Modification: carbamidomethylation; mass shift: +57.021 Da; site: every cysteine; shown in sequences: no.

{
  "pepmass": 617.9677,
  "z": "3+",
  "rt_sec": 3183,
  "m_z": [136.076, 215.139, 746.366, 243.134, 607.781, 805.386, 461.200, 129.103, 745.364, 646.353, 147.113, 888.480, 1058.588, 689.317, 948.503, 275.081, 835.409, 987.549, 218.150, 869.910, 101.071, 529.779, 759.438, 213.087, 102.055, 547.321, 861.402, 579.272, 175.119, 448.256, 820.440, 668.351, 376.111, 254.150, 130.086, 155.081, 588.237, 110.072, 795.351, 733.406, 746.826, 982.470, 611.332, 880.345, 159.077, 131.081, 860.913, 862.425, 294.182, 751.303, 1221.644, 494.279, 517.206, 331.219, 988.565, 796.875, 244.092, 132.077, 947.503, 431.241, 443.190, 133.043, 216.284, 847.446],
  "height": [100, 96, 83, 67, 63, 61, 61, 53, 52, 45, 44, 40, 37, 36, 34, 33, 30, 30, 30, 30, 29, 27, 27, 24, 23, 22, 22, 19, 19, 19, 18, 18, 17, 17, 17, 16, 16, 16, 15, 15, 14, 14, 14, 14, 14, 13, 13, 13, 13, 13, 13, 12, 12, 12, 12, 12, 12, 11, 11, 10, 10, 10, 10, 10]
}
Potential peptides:
- IENCNYAVELGKNEAK [high]
Modifications: only the fixed ones
Calculated mass: 1850.8833 Da
Matched intensity: 50%
Source protein: Plastin-1 (Pls1, Q3V0K9)
Stretches of unproven order: N3-C4, G11-E14
Annotated peaks: y1 (147.113) | y2 (218.150) | y6 (646.353) | y7 (759.438) | y8 (888.480) | y9 (987.549) | y9²⁺ (494.279) | y10 (1058.588) | y11 (1221.644) | y11²⁺ (611.332) | y12²⁺ (668.351) | y14²⁺ (805.386) | y15²⁺ (869.910) | b2 (243.134) | b4 (517.206) | y1-H2O (129.103) | y1-NH3 (130.086) | y14-NH3²⁺ (796.875) | y15-NH3²⁺ (861.402) | a2 (215.139) | internal-EN (244.092) | internal-NC (275.081) | immonium E (102.055) | immonium C(cam) (133.043) | immonium Y (136.076)

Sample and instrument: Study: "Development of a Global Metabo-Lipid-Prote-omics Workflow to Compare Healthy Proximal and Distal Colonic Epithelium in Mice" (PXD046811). Sample origin: Mus musculus. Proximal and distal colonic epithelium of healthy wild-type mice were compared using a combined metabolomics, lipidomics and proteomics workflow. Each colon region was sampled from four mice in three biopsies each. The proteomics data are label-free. Conditions of this sample: genotype: wild type; health: healthy. The sample was digested using trypsin. How were the spectra acquired? On Q Exactive HF-X, using HCD.